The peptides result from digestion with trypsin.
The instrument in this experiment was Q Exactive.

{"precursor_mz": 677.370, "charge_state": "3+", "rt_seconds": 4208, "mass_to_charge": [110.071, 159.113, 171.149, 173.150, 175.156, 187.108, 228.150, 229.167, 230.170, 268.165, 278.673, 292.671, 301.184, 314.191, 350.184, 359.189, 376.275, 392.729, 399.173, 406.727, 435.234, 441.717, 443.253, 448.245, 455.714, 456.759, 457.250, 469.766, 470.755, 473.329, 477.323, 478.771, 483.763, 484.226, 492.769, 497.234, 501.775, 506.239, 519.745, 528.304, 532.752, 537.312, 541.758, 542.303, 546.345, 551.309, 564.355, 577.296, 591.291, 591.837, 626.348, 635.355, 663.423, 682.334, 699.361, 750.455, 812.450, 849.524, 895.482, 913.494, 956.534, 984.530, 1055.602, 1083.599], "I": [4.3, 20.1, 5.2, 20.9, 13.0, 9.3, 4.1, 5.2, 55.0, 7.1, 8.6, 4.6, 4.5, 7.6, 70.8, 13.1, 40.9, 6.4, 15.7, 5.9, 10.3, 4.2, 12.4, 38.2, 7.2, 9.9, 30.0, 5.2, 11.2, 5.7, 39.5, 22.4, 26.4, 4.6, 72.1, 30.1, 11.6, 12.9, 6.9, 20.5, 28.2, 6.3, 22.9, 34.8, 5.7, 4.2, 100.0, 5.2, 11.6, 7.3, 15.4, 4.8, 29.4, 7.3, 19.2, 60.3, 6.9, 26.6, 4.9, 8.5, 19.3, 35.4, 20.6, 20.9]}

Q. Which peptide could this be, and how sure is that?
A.
1) [TMT6plex]-S[Phospho]REDLTAVVSVSTK[TMT6plex], very high

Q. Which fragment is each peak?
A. 159.11 -> int(VS-28) | 187.11 -> int(VS) | 228.15 -> b2-98^2+ | 230.17 -> intact tag | 292.67 -> b3-98^2+ | 350.18 -> b4-98^2+ | 376.28 -> y1 | 399.17 -> b4^2+ | 406.73 -> b5-98^2+ | 455.71 -> b5^2+ | 457.25 -> b6-98^2+ | 477.32 -> y2 | 492.77 -> b7-98^2+ | 497.23 -> b6-18^2+ | 506.24 -> b6^2+ | 532.75 -> b7-18^2+ | 541.76 -> b7^2+ | 542.30 -> b8-98^2+ | 546.35 -> y3-18 | 564.36 -> y3 | 591.29 -> b8^2+ | 591.84 -> b9-98^2+ | 635.36 -> b10-98^2+ | 663.42 -> y4 | 699.36 -> b4-98 | 750.46 -> y5 | 812.45 -> b5-98 | 849.52 -> y6 | 913.49 -> b6-98 | 984.53 -> b7-98 | 1083.60 -> b8-98

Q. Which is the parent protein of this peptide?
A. Tight junction protein 2 (TJP2, Q9UDY2), residues 702 to 715.

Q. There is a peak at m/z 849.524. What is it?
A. The annotation at m/z 849.524 is y6, which stands for the last 6 residues (VSVSTK), charge 1+.

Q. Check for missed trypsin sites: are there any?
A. The missed-cleavage count is 1, with no cut after R2.

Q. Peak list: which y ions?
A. y1, y2, y3, y4, y5 and y6.